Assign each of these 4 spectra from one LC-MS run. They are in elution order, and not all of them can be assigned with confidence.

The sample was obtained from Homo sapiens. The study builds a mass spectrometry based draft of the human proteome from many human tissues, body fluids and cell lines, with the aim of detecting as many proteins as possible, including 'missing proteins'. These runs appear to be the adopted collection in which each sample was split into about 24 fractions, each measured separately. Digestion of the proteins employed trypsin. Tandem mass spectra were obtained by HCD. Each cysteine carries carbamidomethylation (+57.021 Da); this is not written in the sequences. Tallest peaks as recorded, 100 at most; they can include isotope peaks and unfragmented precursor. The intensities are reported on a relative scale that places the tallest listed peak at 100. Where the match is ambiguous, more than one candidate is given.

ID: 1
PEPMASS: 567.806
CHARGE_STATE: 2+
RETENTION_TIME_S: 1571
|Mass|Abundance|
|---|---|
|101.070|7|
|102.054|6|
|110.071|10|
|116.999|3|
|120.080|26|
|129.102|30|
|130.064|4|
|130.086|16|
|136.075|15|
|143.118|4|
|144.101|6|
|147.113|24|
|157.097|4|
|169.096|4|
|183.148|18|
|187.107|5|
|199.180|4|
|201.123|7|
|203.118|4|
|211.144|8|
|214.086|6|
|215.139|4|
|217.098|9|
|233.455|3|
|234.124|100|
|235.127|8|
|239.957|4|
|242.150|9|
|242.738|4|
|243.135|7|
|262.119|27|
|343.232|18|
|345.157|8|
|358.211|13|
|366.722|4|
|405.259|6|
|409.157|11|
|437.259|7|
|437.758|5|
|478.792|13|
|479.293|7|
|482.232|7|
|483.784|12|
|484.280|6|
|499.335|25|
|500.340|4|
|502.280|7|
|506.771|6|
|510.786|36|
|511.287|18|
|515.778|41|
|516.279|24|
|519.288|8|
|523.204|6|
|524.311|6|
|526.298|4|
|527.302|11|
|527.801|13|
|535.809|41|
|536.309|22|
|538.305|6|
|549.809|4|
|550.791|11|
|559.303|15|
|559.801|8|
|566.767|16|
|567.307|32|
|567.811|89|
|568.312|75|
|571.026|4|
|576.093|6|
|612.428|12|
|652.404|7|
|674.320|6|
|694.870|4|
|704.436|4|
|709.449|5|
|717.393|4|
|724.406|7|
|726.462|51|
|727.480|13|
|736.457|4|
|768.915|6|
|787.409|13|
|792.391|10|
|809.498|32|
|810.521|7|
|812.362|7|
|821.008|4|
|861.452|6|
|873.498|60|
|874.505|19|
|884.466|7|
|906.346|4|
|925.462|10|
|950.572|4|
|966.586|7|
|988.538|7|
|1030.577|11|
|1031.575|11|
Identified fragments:
147.113 → y_1
343.232 → y_3
499.335 → y_4
612.428 → y_5
726.462 → y_6
873.498 → y_7
437.259 → y_7++
510.786 → y_8++
262.119 → b_2
409.157 → b_3
523.204 → b_4
792.391 → b_6
129.102 → y_1-H2O
130.086 → y_1-NH3
709.449 → y_6-NH3
809.498 → y_7-CH4SO
502.280 → y_8-NH3++
345.157 → b_3-CH4SO
234.124 → a_2
535.809 → p-CH4SO++
559.303 → p-NH3++
567.811 → p++
120.080 → immonium F
235.127 → a_2 13C
437.758 → y_7++ 13C
500.340 → y_4 13C
511.287 → y_8++ 13C
536.309 → p-CH4SO++ 13C
559.801 → p-NH3++ 13C
568.312 → p++ 13C
874.505 → y_7 13C
Proposed sequence: NFM[Oxidation]NIRPVK 0.99
Intensity explained: 59% | Cleavages seen: 7 of 8

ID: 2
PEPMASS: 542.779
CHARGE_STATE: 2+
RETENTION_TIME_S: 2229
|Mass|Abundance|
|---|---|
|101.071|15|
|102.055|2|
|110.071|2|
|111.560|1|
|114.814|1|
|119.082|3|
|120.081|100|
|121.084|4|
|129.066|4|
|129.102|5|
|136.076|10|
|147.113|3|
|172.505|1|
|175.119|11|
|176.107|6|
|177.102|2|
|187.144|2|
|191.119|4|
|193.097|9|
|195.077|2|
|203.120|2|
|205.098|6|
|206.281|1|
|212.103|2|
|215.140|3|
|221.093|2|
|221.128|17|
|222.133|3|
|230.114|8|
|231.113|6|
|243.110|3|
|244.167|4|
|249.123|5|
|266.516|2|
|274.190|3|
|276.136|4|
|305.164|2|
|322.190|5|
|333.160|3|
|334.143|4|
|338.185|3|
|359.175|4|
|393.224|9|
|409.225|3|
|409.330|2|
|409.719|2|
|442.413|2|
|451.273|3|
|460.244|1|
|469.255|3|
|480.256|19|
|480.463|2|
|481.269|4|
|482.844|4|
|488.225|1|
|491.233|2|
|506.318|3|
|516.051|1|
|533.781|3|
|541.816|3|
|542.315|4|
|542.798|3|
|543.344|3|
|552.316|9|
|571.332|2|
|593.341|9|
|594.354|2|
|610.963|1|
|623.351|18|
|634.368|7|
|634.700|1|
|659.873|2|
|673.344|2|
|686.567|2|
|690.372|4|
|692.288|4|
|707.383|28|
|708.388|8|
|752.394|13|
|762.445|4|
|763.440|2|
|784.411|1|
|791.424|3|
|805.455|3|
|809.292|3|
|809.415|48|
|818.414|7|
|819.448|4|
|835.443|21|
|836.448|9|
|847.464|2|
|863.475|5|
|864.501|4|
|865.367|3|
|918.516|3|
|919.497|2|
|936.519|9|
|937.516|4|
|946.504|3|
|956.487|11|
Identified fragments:
175.119 → y_1
322.190 → y_2
393.224 → y_3
480.256 → y_4
593.341 → y_5
707.383 → y_6
835.443 → y_7
249.123 → b_2
305.164 → y_2-NH3
818.414 → y_7-NH3
231.113 → b_2-H2O
359.175 → b_3-H2O
221.128 → a_2
212.103 → int(TQ-H2O)
230.114 → int(TQ)
243.110 → int(QN)
101.071 → immonium Q
120.081 → immonium F
121.084 → immonium F 13C
222.133 → a_2 13C
708.388 → y_6 13C
836.448 → y_7 13C
Proposed sequence: FTQNLSAFR with an M+1 precursor 0.90
Intensity explained: 48% | Cleavages seen: 7 of 8

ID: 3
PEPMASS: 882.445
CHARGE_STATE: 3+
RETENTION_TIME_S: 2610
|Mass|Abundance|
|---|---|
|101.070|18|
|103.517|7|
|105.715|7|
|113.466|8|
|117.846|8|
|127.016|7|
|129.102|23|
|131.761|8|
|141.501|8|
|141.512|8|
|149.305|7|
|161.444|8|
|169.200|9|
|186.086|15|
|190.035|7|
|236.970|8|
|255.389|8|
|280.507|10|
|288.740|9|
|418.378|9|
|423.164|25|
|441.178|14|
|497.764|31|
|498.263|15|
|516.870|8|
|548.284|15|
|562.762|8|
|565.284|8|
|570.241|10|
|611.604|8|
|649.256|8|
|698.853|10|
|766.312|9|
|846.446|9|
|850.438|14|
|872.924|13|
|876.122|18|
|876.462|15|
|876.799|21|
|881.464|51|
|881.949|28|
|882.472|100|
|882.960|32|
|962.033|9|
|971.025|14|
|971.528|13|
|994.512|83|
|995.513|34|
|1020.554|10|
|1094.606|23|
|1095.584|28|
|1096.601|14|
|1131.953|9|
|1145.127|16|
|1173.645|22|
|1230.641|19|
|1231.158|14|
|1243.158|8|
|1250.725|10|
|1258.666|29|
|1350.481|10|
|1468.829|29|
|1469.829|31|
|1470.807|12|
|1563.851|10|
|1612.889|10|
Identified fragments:
994.512 → y_8
497.764 → y_8++
548.284 → y_9++
186.086 → b_2
441.178 → b_5-NH3
101.070 → a_1
876.122 → p-H2O+++
498.263 → y_8++ 13C
876.462 → p-H2O+++ 13C
876.799 → p-H2O+++ 13C2
995.513 → y_8 13C
Proposed sequence: QGNGTFVQTDKPLYTPGQQVYFR with an M+1 precursor 0.55

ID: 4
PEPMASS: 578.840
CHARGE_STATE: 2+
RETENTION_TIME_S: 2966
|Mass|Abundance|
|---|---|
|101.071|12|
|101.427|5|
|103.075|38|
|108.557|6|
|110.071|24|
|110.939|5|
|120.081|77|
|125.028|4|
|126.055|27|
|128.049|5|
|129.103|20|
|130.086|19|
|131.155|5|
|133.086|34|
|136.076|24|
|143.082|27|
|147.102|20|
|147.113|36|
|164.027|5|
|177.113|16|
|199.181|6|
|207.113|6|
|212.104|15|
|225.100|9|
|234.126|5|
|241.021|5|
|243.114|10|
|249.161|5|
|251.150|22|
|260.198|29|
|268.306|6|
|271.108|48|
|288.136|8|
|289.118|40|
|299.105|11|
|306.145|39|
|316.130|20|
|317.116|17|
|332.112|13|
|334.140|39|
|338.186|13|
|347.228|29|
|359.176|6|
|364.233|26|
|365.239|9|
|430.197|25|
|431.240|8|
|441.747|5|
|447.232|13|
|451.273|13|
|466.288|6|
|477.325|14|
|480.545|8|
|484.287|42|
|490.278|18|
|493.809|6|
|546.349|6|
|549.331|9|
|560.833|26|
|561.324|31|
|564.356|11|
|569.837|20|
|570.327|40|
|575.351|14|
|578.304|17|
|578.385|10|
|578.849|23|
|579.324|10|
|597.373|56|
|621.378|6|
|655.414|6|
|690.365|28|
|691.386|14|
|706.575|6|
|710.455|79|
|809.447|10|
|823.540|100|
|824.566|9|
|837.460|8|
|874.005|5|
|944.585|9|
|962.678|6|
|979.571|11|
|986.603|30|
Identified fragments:
147.113 → y_1
260.198 → y_2
347.228 → y_3
484.287 → y_4
597.373 → y_5
710.455 → y_6
823.540 → y_7
986.603 → y_8
493.809 → y_8++
334.140 → b_2
129.103 → y_1-H2O
130.086 → y_1-NH3
316.130 → b_2-H2O
317.116 → b_2-NH3
430.197 → b_3-NH3
143.082 → a_1
306.145 → a_2
569.837 → p-H2O++
570.327 → p-NH3++
225.100 → int(HS)
251.150 → int(LH)
364.233 → int(LLH)
101.071 → immonium Q
110.071 → immonium H
136.076 → immonium Y
365.239 → int(LLH) 13C
Proposed sequence: [Acetyl]-QYLLLHSLK 0.99
Intensity explained: 50% | Cleavages seen: 8 of 8